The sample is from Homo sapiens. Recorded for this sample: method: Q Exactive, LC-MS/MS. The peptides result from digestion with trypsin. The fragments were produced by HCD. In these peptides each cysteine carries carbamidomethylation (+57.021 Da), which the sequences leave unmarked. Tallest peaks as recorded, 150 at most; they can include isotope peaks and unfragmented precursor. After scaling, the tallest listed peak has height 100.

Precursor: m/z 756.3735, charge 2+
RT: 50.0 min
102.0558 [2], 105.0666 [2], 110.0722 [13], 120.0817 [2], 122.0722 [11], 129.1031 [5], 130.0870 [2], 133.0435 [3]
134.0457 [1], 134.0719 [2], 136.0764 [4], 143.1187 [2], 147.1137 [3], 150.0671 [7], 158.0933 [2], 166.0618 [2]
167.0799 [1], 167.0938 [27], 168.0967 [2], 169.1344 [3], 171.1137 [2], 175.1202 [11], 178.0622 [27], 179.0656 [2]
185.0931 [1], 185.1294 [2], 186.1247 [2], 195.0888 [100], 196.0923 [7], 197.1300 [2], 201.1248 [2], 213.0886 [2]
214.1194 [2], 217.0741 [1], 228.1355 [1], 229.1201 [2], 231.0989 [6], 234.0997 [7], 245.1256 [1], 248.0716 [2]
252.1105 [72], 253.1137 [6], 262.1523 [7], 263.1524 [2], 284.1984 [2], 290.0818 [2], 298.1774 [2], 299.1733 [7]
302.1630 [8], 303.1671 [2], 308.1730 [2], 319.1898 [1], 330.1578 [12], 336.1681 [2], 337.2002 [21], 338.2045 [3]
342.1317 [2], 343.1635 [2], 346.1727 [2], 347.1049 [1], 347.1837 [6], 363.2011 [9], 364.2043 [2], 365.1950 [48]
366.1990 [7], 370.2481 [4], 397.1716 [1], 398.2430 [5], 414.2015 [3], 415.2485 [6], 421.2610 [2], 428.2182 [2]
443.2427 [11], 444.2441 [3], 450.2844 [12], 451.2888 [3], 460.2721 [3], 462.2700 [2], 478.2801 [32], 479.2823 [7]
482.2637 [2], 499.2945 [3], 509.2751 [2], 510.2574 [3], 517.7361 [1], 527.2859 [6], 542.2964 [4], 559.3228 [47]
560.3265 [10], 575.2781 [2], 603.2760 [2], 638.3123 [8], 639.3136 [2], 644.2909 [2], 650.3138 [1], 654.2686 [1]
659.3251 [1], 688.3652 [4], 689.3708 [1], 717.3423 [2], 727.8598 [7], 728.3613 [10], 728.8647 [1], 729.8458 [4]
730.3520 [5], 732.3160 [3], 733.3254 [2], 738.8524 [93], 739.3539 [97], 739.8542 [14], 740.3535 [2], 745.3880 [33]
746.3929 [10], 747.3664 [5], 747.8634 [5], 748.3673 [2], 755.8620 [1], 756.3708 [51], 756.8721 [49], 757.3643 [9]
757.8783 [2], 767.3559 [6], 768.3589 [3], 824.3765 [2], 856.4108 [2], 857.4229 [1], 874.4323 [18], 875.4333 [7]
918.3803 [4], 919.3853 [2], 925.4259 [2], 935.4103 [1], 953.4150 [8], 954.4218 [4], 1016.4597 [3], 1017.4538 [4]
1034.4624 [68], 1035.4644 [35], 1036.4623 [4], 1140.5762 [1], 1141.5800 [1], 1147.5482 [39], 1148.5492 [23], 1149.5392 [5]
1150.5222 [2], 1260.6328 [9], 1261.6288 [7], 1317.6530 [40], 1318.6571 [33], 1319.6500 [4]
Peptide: GHGLICEGQ(deam)PVTSR - near certain, 99%
Modified residues: deamidation on Q9; Monoisotopic mass: 1510.7198 Da; Share of listed intensity explained: 69%; Cleavages seen: 13 of 13; Source protein: FGGY carbohydrate kinase domain-containing protein (FGGY, Q96C11); Protein positions: 275-288; Species: Homo sapiens; Observed mass: 1510.732 Da; Stretches of unproven order: none
Fragment matches:
102.0558  immonium E
110.0722  immonium H
133.0435  immonium C(cam)
134.0457  immonium C(cam) 13C
143.1187  internal GL-28
158.0933  y1-17
167.0938  a2
168.0967  a2 13C
169.1344  internal PV-28
171.1137  internal GL
175.1202  y1
195.0888  b2
196.0923  b2 13C
197.1300  internal PV
201.1248  internal VT
234.0997  b3-18
245.1256  y2-17
252.1105  b3
253.1137  b3 13C
262.1523  y2
284.1984  internal GLI
290.0818  internal CE
298.1774  internal PVT
308.1730  internal HGL
337.2002  a4
338.2045  a4 13C
346.1727  y3-17
347.1049  internal CEG
347.1837  b4-18
363.2011  y3
364.2043  y3 13C
365.1950  b4
366.1990  b4 13C
421.2610  internal HGLI
450.2844  a5
451.2888  a5 13C
460.2721  b5-18
462.2700  y4
478.2801  b5
479.2823  b5 13C
517.7361  y9^2
542.2964  y5-17
559.3228  y5
560.3265  y5 13C
575.2781  b11^2
638.3123  b6
639.3136  b6 13C
659.3251  y12^2
688.3652  y6
689.3708  y6 13C
727.8598  y13^2
728.3613  y7-17
745.3880  y7
746.3929  y7 13C
747.3664  prec-18^2
747.8634  prec-17^2
748.3673  prec-17^2 13C
756.3708  prec^2
756.8721  prec^2 13C
767.3559  b7
768.3589  b7 13C
824.3765  b8
874.4323  y8
875.4333  y8 13C
925.4259  a9
935.4103  b9-18
953.4150  b9
954.4218  b9 13C
1016.4597  y9-18
1034.4624  y9
1035.4644  y9 13C
1036.4623  y9 13C2
1147.5482  y10
1148.5492  y10 13C
1260.6328  y11
1261.6288  y11 13C
1317.6530  y12
1318.6571  y12 13C
1319.6500  y12 13C2